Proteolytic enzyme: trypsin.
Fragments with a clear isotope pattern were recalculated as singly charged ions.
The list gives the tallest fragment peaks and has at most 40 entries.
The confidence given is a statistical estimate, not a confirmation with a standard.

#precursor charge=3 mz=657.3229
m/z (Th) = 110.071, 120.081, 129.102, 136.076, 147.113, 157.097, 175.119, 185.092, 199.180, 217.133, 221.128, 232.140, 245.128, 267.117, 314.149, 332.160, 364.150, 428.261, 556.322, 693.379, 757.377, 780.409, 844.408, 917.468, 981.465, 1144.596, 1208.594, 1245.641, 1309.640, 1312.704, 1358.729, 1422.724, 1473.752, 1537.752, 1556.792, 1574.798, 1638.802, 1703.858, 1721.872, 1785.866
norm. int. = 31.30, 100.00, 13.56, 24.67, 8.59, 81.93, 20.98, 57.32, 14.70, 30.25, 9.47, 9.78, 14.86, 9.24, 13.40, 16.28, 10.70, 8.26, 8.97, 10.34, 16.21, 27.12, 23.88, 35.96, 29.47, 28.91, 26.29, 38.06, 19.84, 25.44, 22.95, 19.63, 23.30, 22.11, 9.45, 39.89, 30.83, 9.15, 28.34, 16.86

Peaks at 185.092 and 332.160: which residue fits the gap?
The difference is 147.068, which corresponds to phenylalanine (F), residue mass 147.068.

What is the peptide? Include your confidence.
SPFTDLTGGIHSHQM[+15.9949]LGR (0.99)

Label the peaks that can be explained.
110.071 (H immonium), 120.081 (F immonium), 157.097 (a(2)+), 175.119 (y(1)+), 185.092 (b(2)+), 217.133 (internal PF-CO), 232.140 (y(2)+), 245.128 (internal PF), 314.149 (b(3)-H2O+), 332.160 (b(3)+), 364.150 (internal FTD), 428.261 (y(4)-CH4SO+), 556.322 (y(5)-CH4SO+), 693.379 (y(6)-CH4SO+), 757.377 (y(6)+), 780.409 (y(7)-CH4SO+), 844.408 (y(7)+), 917.468 (y(8)-CH4SO+), 981.465 (y(8)+), 1144.596 (y(11)-CH4SO+), 1208.594 (y(11)+), 1245.641 (y(12)-CH4SO+), 1309.640 (y(12)+), 1358.729 (y(13)-CH4SO+), 1422.724 (y(13)+), 1473.752 (y(14)-CH4SO+), 1537.752 (y(14)+), 1574.798 (y(15)-CH4SO+), 1638.802 (y(15)+), 1721.872 (y(16)-CH4SO+), 1785.866 (y(16)+)

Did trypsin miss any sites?
No, none.

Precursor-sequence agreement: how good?
With a calculated m/z of 657.3231, the error comes to -0.4 ppm.

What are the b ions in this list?
b2 and b3.

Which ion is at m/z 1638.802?
The peak at m/z 1638.802 is the ion y(15)+, which here means the last 15 residues (TDLTGGIHSHQMLGR), charge 1+.